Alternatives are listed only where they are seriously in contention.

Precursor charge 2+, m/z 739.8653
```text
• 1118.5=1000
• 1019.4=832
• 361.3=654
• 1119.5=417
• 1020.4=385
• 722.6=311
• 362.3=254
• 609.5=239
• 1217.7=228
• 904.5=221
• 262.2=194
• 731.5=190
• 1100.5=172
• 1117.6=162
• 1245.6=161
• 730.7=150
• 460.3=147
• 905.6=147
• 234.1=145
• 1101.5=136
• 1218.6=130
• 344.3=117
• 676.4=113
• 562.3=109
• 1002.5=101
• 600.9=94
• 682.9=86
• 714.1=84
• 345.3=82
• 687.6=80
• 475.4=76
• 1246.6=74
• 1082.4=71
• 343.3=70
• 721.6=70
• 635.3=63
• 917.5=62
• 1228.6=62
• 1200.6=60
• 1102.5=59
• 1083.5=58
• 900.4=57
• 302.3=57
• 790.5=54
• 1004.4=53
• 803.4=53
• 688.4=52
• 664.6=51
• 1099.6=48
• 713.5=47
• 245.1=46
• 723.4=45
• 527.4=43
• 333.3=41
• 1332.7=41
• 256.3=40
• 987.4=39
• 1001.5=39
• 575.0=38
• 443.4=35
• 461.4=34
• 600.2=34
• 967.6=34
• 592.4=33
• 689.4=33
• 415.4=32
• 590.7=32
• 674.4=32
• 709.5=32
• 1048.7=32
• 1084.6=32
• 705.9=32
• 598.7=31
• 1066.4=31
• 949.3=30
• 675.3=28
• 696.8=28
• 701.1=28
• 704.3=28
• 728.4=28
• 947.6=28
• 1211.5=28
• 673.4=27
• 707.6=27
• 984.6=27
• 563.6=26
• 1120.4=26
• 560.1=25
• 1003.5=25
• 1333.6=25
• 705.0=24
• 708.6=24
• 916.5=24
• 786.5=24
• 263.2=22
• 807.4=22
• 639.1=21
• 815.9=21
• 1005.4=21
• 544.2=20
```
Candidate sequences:
  NFVVDNNNSIQSK, probability 99%
Mods: none; Chemical formula: C62H99N19O23; Calculated mass: 1477.7161 Da; Precursor error: -0.0 ppm; Cleavages seen: 12 of 12; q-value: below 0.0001; Precursor neutral mass: 1477.716 Da; Residues whose order the peaks leave open: none
Marked peaks: 234.1 = a2 or y2 | 245.1 = b2-NH3 | 262.2 = b2 | 333.3 = a3 | 343.3 = b3-H2O | 344.3 = y3-H2O or b3-NH3 | 361.3 = b3 | 362.3 = y3 | 460.3 = b4 | 461.4 = b4 13C | 475.4 = y4 | 562.3 = y5 | 609.5 = y11 2+ | 676.4 = y6 | 682.9 = y12 2+ | 730.7 = precursor-H2O 2+ | 790.5 = y7 | 803.4 = b7 | 900.4 = b8-NH3 | 904.5 = y8 | 905.6 = y8 13C | 917.5 = b8 | 987.4 = b9-NH3 | 1001.5 = y9-H2O | 1002.5 = y9-NH3 | 1003.5 = y9-NH3 13C | 1004.4 = b9 | 1005.4 = b9 13C | 1019.4 = y9 | 1020.4 = y9 13C | 1099.6 = b10-H2O | 1100.5 = b10-NH3 | 1101.5 = b10-NH3 13C | 1117.6 = b10 | 1118.5 = y10 | 1119.5 = y10 13C | 1200.6 = y11-NH3 | 1217.7 = y11 | 1218.6 = y11 13C | 1228.6 = b11-NH3 | 1245.6 = b11 | 1246.6 = b11 13C | 1332.7 = b12 | 1333.6 = b12 13C

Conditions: Species listed for the study: Bathymodiolus thermophilus and Bathymodiolus azoricus. Recorded for this sample: material: gill tissue. Digest: trypsin. Fragment m/z values are accurate only to about 0.5.